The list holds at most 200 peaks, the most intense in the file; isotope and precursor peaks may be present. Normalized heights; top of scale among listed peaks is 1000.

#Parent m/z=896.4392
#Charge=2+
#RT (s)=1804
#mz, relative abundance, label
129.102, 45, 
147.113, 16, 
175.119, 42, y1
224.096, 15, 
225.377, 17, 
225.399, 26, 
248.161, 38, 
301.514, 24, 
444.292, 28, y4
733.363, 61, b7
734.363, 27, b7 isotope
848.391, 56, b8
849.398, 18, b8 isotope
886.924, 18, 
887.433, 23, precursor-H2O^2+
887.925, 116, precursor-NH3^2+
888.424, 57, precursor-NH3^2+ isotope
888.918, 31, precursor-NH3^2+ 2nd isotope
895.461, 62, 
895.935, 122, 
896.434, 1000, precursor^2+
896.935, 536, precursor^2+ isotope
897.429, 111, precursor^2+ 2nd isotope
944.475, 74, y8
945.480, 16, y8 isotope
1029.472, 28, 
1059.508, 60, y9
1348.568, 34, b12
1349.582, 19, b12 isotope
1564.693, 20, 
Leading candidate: RAGYAVDDNEQEIGVR
Posterior probability: 90%
Modifications: none
Elemental formula: C74H118N24O28
Mass error: +5.1 ppm
Bond coverage: 4 of 15
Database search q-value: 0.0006
Protein match: IclR family transcriptional regulator (OGH68_30625, A0ABY6IHK0)
Location: 197-212
Residues whose order the peaks leave open: R1-D7, N9-E12, I13-V15

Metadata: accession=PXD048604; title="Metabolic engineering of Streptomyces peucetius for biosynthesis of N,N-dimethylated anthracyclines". Organism(s): Streptomyces peucetius subsp. caesius. Protease used: trypsin. The spectra come from Q Exactive HF, and fragmentation was by HCD.